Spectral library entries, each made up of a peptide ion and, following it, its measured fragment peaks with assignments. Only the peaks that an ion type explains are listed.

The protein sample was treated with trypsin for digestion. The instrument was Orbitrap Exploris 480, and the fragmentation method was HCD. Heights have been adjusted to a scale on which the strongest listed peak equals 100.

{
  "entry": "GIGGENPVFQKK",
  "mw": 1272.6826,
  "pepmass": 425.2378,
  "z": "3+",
  "data": [[102.055,10,"imm E"],[115.051,11,"internal GG"],[120.082,5,"imm F"],[129.103,15,"y1-H2O"],[130.087,4,"y1-NH3"],[143.119,100,"a2"],[147.113,8,"y1"],[169.135,5,"internal PV-CO"],[171.114,14,"b2"],[197.129,5,"internal PV"],[226.083,6,"internal EN-H2O"],[244.095,16,"internal EN"],[275.209,7,"y2"],[276.137,4,"internal FQ"],[358.139,7,"internal GGEN"],[373.734,9,"y6++"],[385.258,4,"y3-H2O"],[422.242,4,"y7-NH3++"],[430.753,7,"y7++"],[472.258,4,"internal PVFQ"],[543.787,4,"y10-NH3++"],[550.339,14,"y4"],[552.299,25,"y10++"],[600.353,4,"internal PVFQK"],[649.401,6,"y5"],[746.461,38,"y6"],[843.470,4,"y7-NH3"],[860.505,9,"y7"]]
}
Certainty: high